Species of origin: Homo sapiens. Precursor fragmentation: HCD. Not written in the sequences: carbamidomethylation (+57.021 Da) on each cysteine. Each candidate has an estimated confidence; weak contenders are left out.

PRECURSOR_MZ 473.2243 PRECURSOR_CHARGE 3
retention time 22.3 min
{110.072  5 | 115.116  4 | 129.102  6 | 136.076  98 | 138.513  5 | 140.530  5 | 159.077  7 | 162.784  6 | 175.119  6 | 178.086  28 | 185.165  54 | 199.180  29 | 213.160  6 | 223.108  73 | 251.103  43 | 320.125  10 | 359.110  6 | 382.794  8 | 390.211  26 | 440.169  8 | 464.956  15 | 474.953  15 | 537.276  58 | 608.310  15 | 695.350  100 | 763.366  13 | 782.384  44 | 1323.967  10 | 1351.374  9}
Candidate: [+43.0058]-SWRYSSAFTNR
How sure: 99%
Modifications: carbamylation on the N-terminus
Monoisotopic mass: 1416.6535 Da
Share of listed intensity explained: 66%
Backbone bonds with an ion: 6 of 10
Source protein: Dolichyl-diphosphooligosaccharide--protein glycosyltransferase subunit MAGT1 (MAGT1, Q9H0U3)
Organism: Homo sapiens
Measured neutral mass: 1416.651 Da
Matched peaks:
175.119,y1+
390.211,y3+
537.276,y4+
608.310,y5+
695.350,y6+
782.384,y7+
159.077,int SA
223.108,int YS-CO
251.103,int YS
136.076,Imm-Y